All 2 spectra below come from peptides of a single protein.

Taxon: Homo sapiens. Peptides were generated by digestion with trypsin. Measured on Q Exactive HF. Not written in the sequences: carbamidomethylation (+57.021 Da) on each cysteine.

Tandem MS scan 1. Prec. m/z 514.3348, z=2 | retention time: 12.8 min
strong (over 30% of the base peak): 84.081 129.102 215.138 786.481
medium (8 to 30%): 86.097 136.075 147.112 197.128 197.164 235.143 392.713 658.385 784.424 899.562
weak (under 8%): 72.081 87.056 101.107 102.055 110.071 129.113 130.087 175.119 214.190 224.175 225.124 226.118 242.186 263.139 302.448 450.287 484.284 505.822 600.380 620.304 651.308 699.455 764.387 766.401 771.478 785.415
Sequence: KISVIRPSK (prob. 99%)
Peak identities: 147.11 [y1], 600.38 [y5], 699.46 [y6], 786.48 [y7], 899.56 [y8], 450.29 [y8^2], 242.19 [b2], 129.10 [y1-H2O], 130.09 [y1-NH3], 235.14 [y4-H2O^2], 224.18 [b2-H2O], 101.11 [a1], 214.19 [a2], 505.82 [p-NH3^2], 72.08 [imm. V], 84.08 [imm. K-NH3], 86.10 [imm. L/I], 129.11 [imm. R]

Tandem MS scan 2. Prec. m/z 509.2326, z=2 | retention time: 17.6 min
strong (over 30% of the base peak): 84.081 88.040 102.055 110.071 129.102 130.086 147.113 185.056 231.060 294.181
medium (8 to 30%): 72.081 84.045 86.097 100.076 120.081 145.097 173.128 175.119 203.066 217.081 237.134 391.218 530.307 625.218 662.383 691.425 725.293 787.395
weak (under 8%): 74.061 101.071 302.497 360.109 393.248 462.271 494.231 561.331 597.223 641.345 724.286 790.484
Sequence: DN[Deamidated]EQHVFK (prob. 98%)
Peak identities: 147.11 [y1], 294.18 [y2], 393.25 [y3], 530.31 [y4], 231.06 [b2], 625.22 [b5], 724.29 [b6], 129.10 [y1-H2O], 130.09 [y1-NH3], 641.35 [y5-NH3], 88.04 [a1], 203.07 [a2], 597.22 [a5], 237.13 [int HV], 494.23 [int EQHV], 72.08 [imm. V], 84.05 [imm. E-H2O], 84.08 [imm. K-NH3], 101.07 [imm. Q], 102.06 [imm. E], 110.07 [imm. H], 120.08 [imm. F]

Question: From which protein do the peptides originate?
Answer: Complement factor B (CFB, P00751).

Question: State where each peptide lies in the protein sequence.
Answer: DNEQHVFK (447-454), KISVIRPSK (498-506).

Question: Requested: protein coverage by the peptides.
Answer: Coverage: 17 of 764 residues, 2%.